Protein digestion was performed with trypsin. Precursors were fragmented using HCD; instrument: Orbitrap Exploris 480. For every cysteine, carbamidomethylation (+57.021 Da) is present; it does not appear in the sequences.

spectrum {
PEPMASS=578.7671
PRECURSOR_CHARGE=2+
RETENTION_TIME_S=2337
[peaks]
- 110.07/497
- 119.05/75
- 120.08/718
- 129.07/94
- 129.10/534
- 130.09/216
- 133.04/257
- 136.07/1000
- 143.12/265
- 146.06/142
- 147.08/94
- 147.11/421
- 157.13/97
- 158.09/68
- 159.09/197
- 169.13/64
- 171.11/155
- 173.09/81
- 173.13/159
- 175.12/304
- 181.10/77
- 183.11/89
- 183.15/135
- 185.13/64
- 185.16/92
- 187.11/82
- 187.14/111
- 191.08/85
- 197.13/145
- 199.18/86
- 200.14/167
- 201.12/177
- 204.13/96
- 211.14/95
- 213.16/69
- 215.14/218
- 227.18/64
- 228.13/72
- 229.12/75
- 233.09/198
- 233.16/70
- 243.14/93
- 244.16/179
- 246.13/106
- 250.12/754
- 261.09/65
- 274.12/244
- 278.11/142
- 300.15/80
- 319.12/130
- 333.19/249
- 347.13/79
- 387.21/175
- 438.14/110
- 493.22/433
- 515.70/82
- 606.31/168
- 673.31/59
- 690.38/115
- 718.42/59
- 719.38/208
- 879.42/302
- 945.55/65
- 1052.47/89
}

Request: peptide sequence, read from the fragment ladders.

Given a precursor m/z of 578.7671 and a charge of 2+, the neutral mass equals 1155.520 Da.

Take water plus a proton (19.018) as the start and read the y series from the C-terminus:
y1 147.11: +128.09 = K
y2 333.19: +186.08 = W
y3 493.22: +160.03 = C(+57.02)
y4 606.31: +113.09 = L/I
y5 719.38: +113.07 = L/I
y6 879.42: +160.04 = C(+57.02)
Gap from the last y ion to MH+: 277.11 = a gap consistent with N + Y

From the N-terminus, the b series, with one proton (1.007) as its origin:
b2 278.11: +277.10 = a gap consistent with N + Y
b3 438.14: +160.03 = C(+57.02)

So far the sequence reads <277.10>CLLCWK, with masses in place of the unread parts. Read L as L or I.

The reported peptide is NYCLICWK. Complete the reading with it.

Gap 277.10 -> NY (277.106)
Total: 1155.521 Da calculated, 1155.520 Da from the precursor.

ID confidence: firm
Fragment matches: y1-H2O 129.10, y1-NH3 130.09, immonium C(cam) 133.04, immonium Y 136.07, y1 147.11, immonium W 159.09, a2 250.12, b2-NH3 261.09, b2 278.11, y2 333.19, int CLI 387.21, b3 438.14, y3 493.22, y4 606.31, y5 719.38, y6 879.42